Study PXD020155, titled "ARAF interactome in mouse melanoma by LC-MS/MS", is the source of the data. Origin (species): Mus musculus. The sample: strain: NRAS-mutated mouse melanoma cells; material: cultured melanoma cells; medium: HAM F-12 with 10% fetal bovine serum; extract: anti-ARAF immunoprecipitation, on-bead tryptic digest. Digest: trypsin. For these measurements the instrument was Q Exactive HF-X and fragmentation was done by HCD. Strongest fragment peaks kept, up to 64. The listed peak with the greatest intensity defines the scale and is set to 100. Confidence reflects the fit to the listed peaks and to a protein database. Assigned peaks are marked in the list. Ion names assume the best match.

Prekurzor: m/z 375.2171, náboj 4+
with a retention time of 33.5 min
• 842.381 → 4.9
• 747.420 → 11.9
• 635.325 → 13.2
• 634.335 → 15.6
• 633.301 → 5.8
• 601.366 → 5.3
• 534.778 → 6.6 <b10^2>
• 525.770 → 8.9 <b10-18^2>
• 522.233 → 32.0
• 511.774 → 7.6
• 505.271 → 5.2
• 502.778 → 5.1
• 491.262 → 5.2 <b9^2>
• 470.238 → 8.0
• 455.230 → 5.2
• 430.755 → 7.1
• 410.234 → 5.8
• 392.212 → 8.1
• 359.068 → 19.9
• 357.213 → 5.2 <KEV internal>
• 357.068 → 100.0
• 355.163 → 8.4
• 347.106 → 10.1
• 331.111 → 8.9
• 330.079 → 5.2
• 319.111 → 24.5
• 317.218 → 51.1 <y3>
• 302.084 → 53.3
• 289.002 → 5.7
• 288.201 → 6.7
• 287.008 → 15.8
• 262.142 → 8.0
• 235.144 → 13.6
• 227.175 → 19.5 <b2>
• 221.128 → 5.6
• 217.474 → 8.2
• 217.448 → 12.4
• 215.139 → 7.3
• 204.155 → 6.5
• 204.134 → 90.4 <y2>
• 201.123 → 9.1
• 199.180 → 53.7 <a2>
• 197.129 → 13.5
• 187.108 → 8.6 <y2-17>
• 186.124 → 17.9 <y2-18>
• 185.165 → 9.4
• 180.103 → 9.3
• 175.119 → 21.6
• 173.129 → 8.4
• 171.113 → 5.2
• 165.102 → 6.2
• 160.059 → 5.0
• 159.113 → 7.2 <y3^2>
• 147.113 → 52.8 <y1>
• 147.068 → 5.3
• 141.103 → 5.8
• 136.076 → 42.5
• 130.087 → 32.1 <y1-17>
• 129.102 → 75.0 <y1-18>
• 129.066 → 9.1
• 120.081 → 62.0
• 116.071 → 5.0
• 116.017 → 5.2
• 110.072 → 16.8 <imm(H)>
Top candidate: LLM[+15.9949]HGKEVGSIIGK
Reliability: 90%
Elemental formula: C66H116N18O19S
Monoisotopic mass: 1496.8385 Da
Mass error: +0.5 ppm
Bonds covered: 6 of 13
Observed mass: 1496.839 Da
Residues the ladder does not order: M3-G9